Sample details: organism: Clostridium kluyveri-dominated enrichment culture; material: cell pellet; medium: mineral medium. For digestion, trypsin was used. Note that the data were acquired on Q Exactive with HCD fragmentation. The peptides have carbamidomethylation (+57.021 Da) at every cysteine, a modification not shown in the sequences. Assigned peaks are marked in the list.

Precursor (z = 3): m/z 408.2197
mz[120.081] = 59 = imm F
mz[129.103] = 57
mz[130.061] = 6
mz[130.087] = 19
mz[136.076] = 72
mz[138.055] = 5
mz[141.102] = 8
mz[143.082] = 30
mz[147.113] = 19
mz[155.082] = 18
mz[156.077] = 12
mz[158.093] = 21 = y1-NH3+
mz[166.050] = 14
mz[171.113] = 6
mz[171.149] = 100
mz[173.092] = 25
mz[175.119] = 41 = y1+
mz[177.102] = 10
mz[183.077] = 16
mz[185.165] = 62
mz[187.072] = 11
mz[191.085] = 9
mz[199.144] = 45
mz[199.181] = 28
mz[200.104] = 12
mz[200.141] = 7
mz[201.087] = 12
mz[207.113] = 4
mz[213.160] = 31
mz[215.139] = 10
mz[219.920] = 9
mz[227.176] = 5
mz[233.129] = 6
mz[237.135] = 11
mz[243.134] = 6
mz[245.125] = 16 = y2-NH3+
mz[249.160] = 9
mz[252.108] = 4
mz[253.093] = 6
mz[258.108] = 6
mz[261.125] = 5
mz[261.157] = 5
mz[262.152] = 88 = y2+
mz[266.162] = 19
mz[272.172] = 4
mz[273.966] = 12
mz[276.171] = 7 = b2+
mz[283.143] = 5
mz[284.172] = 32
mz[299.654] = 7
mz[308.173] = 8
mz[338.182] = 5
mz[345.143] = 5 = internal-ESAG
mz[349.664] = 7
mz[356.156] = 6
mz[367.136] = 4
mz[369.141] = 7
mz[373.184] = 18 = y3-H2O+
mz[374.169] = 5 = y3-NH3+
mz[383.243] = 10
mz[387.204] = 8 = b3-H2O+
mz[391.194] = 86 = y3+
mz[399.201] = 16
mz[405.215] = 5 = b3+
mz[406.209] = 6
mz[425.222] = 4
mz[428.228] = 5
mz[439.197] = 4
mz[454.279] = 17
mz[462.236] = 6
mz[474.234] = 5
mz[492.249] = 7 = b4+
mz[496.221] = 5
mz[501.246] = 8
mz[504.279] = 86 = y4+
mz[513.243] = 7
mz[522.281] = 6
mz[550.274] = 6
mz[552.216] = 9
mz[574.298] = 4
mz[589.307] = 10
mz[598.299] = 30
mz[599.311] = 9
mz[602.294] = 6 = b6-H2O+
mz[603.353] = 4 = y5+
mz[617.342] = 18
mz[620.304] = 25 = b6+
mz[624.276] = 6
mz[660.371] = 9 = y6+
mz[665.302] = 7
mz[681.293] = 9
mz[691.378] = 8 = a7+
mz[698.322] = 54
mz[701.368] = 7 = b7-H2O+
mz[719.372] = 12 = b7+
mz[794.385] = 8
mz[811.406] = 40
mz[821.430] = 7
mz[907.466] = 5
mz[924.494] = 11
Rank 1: KFESAGVIESR
Conf.: 0.99
Modifications: none
Molecular formula: C53H87N15O18
Monoisotopic mass: 1221.6354 Da
Error: +1.6 ppm
Matched intensity: 31%
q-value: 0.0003
Precursor neutral mass: 1221.637 Da
Residues the ladder does not order: K1-F2
Likely interfering peptide: VVVLLGQNHDK (3+), giving 147.113 = y1+, 199.144 = b2+, 399.201 = y3+, 513.243 = y4+, 698.322 = y6+, 811.406 = y7+, 924.494 = y8+